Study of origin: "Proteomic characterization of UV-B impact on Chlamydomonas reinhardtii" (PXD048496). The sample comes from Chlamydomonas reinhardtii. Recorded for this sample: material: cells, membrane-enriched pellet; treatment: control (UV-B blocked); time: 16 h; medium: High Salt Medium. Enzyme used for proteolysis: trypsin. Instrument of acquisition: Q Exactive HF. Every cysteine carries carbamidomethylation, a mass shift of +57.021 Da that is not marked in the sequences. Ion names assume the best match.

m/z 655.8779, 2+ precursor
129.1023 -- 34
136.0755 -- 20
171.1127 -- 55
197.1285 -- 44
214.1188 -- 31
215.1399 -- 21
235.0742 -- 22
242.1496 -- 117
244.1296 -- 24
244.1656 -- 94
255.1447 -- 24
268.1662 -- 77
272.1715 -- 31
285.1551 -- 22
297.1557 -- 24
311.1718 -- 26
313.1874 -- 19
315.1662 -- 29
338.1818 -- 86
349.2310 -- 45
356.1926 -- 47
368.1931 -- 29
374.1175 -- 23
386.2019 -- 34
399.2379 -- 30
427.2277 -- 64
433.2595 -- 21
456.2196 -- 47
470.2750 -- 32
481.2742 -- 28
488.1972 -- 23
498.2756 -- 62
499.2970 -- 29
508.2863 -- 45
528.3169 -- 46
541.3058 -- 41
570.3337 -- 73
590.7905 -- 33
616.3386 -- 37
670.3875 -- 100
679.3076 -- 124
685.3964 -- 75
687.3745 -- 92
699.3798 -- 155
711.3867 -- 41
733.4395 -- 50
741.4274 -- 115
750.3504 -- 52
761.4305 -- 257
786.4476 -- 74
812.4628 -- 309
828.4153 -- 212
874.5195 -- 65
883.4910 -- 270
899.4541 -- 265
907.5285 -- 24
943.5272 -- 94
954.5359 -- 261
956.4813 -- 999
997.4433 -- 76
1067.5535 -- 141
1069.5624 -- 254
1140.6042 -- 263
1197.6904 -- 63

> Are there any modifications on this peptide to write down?
Nope.

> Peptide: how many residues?
16 amino acid residues.

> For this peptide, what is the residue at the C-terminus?
K, lysine.

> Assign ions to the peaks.
244.1656: y2 +PK, 528.3169: y6, 670.3875: y8 +AA, 741.4274: y9 +A, 812.4628: y10 +A, 883.4910: y11 +A, 954.5359: y12 +A, 215.1399: b2 +LT, 499.2970: b6, 570.3337: b7 +A, 129.1023: y1-18, 197.1285: b2-18, 268.1662: b3-18, 481.2742: b6-18, 214.1188: AAA internal, 244.1296: TAA internal, 285.1551: AAAA internal, 315.1662: TAAA internal

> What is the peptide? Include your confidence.
* LTAAAAAAAAGGGLPK (confident)